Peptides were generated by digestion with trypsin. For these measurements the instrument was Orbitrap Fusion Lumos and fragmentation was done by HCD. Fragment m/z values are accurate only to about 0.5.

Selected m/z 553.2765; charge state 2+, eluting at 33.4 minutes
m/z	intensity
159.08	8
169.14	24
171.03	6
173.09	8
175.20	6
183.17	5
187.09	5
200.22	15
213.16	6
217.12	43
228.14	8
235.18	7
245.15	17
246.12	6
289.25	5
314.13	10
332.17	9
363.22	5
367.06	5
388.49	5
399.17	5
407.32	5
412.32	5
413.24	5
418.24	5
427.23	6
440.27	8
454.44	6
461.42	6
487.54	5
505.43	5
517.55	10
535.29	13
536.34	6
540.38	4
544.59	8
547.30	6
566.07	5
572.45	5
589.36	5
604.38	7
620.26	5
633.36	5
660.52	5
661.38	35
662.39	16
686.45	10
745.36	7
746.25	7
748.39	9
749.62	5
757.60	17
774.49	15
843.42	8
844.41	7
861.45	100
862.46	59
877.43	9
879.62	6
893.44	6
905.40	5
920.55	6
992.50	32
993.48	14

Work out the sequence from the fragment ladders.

The precursor's neutral mass is 1104.538 Da, given m/z 553.2765 and charge 2+.

Beginning at water plus a proton (19.018), read the y ions from the C-terminus:
y1 175.20: +156.18 = R
y2 289.25: +114.05 = N
y3 418.24: +128.99 = E
y4 604.38: +186.14 = W
y5 661.38: +57.00 = G
y6 774.49: +113.11 = L/I
y7 861.45: +86.96 = S
y8 992.50: +131.05 = M
The gap from the last y ion to the whole peptide (MH+) is 113.05, which corresponds to L/I

Series: b; read from: N-terminus; start: a proton (1.007):
b2 245.15: +244.14 = a gap that may be D + E, or F + P, or L/I + M, or M(+15.99) + P (this step gives no order)
b3 332.17: +87.02 = S

The sequence assigned to this spectrum is IMSLGWENR, and its computed mass is 1104.539 Da. The masses do not tell L from I, so that choice is not read from the ladders.

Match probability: 99%
Matched peaks:
159.08: W immonium
175.20: y1
217.12: a2
228.14: b2-NH3
245.15: b2
289.25: y2
314.13: b3-H2O
332.17: b3
418.24: y3
427.23: b4-H2O
544.59: prec-H2O^2
604.38: y4
661.38: y5
662.39: y5+i
774.49: y6
843.42: y7-H2O
861.45: y7
862.46: y7+i
992.50: y8
993.48: y8+i